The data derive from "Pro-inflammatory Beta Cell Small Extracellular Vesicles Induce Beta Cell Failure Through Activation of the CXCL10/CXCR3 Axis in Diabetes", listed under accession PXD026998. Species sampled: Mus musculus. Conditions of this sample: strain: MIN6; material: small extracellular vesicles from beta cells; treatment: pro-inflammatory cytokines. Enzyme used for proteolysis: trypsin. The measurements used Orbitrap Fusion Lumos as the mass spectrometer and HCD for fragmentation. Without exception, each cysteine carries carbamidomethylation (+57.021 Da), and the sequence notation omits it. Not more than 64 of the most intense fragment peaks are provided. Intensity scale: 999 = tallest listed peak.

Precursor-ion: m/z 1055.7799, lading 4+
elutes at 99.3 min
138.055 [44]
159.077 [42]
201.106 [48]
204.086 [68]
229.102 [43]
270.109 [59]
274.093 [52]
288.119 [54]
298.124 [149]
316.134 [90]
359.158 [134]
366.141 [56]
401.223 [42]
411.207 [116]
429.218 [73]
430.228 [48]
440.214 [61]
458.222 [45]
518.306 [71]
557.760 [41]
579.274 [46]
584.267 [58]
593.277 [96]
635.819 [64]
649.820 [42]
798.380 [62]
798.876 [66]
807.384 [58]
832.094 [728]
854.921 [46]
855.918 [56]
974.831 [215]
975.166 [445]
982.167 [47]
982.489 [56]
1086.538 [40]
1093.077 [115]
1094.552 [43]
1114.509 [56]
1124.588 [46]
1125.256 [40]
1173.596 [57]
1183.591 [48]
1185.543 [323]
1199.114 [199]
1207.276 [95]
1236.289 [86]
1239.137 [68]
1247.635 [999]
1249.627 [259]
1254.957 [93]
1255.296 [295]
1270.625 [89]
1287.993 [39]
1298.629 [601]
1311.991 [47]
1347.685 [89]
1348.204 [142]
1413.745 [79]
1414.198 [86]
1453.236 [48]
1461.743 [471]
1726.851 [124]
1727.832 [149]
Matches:
1) GTEAVGSTFLEAIPMSLPPDVEFNRPFLCILYDRNTK with a sodium ion in place of a proton (+21.982 Da) (unlocalised), tentative, 40%
Measured neutral mass: 4219.090 Da
Fragment ions: 1247.64 [y20²⁺]; 832.09 [y20³⁺]; 1298.63 [b13]; 1461.74 [y24²⁺]; 975.17 [y24³⁺ isotope]; 1185.54 [b12]; 1255.30 [y32³⁺ isotope]; 974.83 [y24³⁺]; 1199.11 [y19²⁺]; 298.12 [internal-PMS-H2O]; 359.16 [b4]; 1726.85 [b17]; 1093.08 [y17²⁺]; 1254.96 [y32³⁺]; 316.13 [internal-PMS]; 1347.69 [y22²⁺]; 429.22 [internal-IPMS]; 518.31 [y4]; 1239.14 [y20-NH3²⁺]; 440.21 [b5-H2O]; 270.11 [b3-H2O]; 584.27 [b7-H2O]; 1114.51 [b11]; 288.12 [b3]; 430.23 [a5]; 1453.24 [y24-NH3²⁺]; 201.11 [internal-PM-CO]; 458.22 [b5]; 229.10 [internal-PM]; 159.08 [b2]; 1086.54 [y27³⁺]; 1287.99 [y33³⁺]